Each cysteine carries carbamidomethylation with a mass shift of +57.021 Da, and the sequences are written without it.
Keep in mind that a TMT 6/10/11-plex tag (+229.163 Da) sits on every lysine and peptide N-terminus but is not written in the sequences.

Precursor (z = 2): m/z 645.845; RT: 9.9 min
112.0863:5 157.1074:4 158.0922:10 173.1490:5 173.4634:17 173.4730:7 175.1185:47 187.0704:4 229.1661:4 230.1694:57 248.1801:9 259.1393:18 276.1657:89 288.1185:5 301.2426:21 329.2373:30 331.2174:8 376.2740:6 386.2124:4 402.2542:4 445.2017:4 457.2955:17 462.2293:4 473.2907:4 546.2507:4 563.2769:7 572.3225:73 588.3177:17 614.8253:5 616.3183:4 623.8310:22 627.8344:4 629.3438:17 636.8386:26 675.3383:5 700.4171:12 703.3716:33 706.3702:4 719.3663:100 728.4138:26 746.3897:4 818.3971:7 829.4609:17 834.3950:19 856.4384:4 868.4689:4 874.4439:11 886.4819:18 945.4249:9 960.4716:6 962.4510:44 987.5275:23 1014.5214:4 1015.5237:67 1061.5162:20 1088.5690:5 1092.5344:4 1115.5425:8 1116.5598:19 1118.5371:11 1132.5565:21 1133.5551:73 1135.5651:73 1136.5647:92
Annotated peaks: 175.12: y1 +R, 276.17: y2 +T, 462.23: y4 +GE, 563.28: y5 +T, 719.37: y7 +GV, 834.40: y8 +D, 962.45: y9 +Q, 329.24: b1 +V, 457.30: b2 +Q, 572.32: b3 +D, 629.34: b4 +G, 728.41: b5 +V, 829.46: b6 +T, 886.48: b7 +G, 1015.52: b8 +E, 157.11: y1-H2O, 158.09: y1-NH3, 259.14: y2-NH3, 445.20: y4-NH3, 546.25: y5-NH3, 945.42: y9-NH3, 868.47: b7-H2O, 301.24: a1, 700.42: a5, 987.53: a8, 636.84: precursor-H2O++, 187.07: int GE, 288.12: int TGE, 112.09: imm(R-NH3), 230.17: tag ion
Sequence: VQDGVTGETR 0.99
PTMs: only the fixed ones
Elemental formula: C50[13C]4H92N15[15N]O20
Calculated monoisotopic mass: 1289.6778 Da
Bond coverage: 9 of 9
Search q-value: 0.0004
Protein match: Glycogen synthase kinase 3-like protein (CTHT_0061960, G0SE04)
Protein positions: 22-31
Measured neutral mass: 1289.675 Da
Stretches of unproven order: none

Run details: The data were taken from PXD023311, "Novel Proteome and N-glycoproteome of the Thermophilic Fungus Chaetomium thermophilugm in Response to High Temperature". The sample was taken from Thermochaetoides thermophila. The sample: strain: CGMCC 3.17990; material: mycelium; medium: CCM medium; time: 3 days growth; temperature: 30, 50 and 55 °C mixed in one TMT set; fraction: 2. Digest: trypsin. MS/MS on Q Exactive Plus, fragmentation by HCD.